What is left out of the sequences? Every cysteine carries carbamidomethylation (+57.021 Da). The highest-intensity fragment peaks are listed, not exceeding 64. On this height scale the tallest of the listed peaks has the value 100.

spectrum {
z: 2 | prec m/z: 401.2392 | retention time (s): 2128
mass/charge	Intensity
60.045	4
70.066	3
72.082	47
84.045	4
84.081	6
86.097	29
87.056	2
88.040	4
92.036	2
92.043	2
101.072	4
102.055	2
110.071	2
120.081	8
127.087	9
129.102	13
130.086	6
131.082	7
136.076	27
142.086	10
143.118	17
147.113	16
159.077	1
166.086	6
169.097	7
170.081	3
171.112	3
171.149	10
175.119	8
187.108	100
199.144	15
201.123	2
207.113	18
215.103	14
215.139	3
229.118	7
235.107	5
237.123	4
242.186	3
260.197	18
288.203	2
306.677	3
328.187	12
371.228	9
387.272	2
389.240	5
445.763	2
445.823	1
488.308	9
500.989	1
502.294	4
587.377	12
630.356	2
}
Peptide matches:
1. DVVVELK - 0.99
Modified residues: none; Matched intensity: 67%; Cleavages seen: 5 of 6; Protein: U6 snRNA-associated Sm-like protein LSm2 (LSM2, Q9Y333); Order taken from the database: D1-V2
Ion assignments:
y(1)	147.11
y(2)	260.20
y(3)	389.24
y(4)	488.31
y(5)	587.38
b(2)	215.10
y(1)-18	129.10
y(1)-17	130.09
y(2)-18	242.19
y(3)-18	371.23
a(1)	88.04
a(2)	187.11
int VV-28	171.15
int VV	199.14
int VE-28	201.12
int VE	229.12
int VVE	328.19
Imm-V	72.08
Imm-E-18	84.05
Imm-K-17	84.08
Imm-L/I	86.10
Imm-E	102.06

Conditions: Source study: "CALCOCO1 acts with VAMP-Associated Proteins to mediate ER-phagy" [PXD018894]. This one is from Homo sapiens. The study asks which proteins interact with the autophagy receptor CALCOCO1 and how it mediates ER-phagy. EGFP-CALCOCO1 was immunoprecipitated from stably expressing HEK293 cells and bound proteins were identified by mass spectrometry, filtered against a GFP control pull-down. The sample: strain: Flp-In T-REx HEK293; material: cell lysate; genotype: stable expression of EGFP-CALCOCO1; treatment: bait: EGFP-CALCOCO1; extract: GFP immunoprecipitate. enzyme=trypsin. Fragment spectra were generated by HCD and measured on Q Exactive.